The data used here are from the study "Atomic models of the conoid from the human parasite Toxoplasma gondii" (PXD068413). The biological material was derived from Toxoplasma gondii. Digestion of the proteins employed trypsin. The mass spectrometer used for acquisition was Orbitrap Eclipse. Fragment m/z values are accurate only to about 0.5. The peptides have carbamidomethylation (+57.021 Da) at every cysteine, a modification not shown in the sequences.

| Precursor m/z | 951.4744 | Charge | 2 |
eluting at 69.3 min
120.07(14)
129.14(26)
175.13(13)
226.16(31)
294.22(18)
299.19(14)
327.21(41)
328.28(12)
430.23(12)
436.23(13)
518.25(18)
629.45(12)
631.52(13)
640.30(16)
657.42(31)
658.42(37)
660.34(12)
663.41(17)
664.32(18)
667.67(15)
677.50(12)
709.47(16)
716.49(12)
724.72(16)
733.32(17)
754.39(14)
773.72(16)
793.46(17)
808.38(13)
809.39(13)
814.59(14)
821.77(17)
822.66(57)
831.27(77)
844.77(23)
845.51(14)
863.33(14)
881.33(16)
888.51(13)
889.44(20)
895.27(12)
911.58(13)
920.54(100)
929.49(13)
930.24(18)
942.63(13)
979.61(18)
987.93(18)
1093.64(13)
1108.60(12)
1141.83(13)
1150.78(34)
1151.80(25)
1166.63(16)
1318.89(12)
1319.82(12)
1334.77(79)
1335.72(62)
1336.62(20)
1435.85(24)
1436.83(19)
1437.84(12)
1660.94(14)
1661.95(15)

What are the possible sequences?
KLPQTPEEWEVEFNR (prob. 99%)

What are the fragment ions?
175.13 -> y1, 436.23 -> y3, 664.32 -> y5, 793.46 -> y6, 979.61 -> y7, 1108.60 -> y8, 1334.77 -> y10, 1435.85 -> y11, 1660.94 -> y13, 831.27 -> y13²⁺, 1319.82 -> b11-H2O, 942.63 -> parent-H2O²⁺, 120.07 -> immonium F, 1335.72 -> y10 13C, 1436.83 -> y11 13C, 1661.95 -> y13 13C